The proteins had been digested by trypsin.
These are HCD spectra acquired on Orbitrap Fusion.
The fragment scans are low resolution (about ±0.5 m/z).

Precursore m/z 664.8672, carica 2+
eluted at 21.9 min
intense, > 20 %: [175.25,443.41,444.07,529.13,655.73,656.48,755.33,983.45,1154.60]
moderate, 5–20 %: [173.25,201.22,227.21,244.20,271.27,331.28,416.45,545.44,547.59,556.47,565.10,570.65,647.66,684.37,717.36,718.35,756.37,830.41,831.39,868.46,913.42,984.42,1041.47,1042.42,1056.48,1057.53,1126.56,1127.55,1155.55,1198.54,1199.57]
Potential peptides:
#1 LSQDLAREQIR	secure
Mods: none; Precursor error: -0.7 ppm; Matched intensity: 64%; Backbone bonds with an ion: 6 of 10; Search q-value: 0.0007; Residues whose order the peaks leave open: L1-S2, Q3-D4, L5-R7
Fragment matches:
443.41	y7++
175.25	y1
444.07	b4
655.73	prec-H2O++
1154.60	b10
983.45	y8-NH3
755.33	y6-NH3
416.45	y3
1126.56	a10
1155.55	b10 13C
684.37	y5-NH3
1041.47	b9
868.46	y7-NH3
545.44	y4
1198.54	y10-NH3
913.42	b8
984.42	y8-NH3 13C
565.10	y9++
1199.57	y10-NH3 13C
201.22	b2
1042.42	b9 13C
173.25	a2
271.27	y2-NH3